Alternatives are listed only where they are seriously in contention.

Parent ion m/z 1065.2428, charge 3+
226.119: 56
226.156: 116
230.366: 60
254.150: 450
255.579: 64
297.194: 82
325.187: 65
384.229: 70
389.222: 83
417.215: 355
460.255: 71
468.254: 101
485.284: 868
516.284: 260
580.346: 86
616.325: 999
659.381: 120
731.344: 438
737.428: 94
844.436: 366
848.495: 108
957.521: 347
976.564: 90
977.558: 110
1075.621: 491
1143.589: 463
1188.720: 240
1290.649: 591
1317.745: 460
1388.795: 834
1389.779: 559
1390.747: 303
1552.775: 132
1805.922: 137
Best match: GAALATLIHQVLEAPGVYVFGELLDMPNVR
Assignment confidence: 0.99
Theoretical neutral mass: 3192.7005 Da
Intensity explained: 84%
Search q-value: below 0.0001
Residues the ladder does not order: G1-A5, T6-H9, P15-V17, Y18-V19, G21-E22, P27-R30
Fragment matches:
- 226.119: internal-APG
- 254.150: internal-PGV
- 325.187: internal-APGV
- 384.229: b5
- 417.215: internal-PGVY
- 468.254: y4-NH3
- 485.284: y4
- 516.284: internal-PGVYV
- 580.346: b7-H2O
- 616.325: y5
- 659.381: b13(2+)
- 731.344: y6
- 844.436: y7
- 848.495: b9
- 957.521: y8
- 976.564: b10
- 1075.621: b11
- 1143.589: y10
- 1188.720: b12
- 1290.649: y11
- 1317.745: b13
- 1388.795: b14
- 1552.775: y13
- 1805.922: y16

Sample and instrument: Sample from Mus musculus. The sample: strain: GAN-KP gastric cancer cells; material: extracellular vesicles from conditioned medium. enzyme=trypsin. Spectrometer: Q Exactive.